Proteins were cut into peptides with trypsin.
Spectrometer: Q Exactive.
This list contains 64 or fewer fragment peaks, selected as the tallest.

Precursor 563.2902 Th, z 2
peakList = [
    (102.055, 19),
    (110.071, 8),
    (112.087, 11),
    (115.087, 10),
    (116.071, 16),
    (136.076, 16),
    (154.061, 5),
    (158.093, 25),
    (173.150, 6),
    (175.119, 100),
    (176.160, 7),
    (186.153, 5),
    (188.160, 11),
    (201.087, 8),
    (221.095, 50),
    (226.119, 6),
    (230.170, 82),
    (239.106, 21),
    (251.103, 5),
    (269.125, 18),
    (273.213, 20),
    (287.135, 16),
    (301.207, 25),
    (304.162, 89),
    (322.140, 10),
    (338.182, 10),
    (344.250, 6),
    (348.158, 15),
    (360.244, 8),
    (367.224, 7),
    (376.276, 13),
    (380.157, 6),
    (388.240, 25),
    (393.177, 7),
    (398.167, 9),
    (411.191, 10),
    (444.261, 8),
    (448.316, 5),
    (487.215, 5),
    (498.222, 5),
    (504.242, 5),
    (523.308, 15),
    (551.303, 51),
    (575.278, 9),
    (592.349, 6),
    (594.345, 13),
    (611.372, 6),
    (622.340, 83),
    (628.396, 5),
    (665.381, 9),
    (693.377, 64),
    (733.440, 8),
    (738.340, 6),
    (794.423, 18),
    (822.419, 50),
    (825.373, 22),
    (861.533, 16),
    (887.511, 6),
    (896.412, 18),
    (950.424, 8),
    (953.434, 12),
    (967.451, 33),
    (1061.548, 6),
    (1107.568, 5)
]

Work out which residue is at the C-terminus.
It is arginine (R).

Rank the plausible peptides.
[+229.1629]-ASYAAEER - 0.99

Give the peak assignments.
Imm-E (102.055), Imm-R-NH3 (112.087), Imm-Y (136.076), y1-NH3 (158.093), y1 (175.119), internal AE (201.087), cleaved tag (230.170), internal SY (251.103), a1 (273.213), y2-NH3 (287.135), b1 (301.207), y2 (304.162), internal SYA (322.140), a2 (360.244), b2 (388.240), internal SYAA (393.177), y4-NH3 (487.215), y4 (504.242), a3 (523.308), b3 (551.303), y5 (575.278), a4 (594.345), b4 (622.340), a5 (665.381), b5 (693.377), y6 (738.340), a6 (794.423), b6 (822.419), y7 (825.373)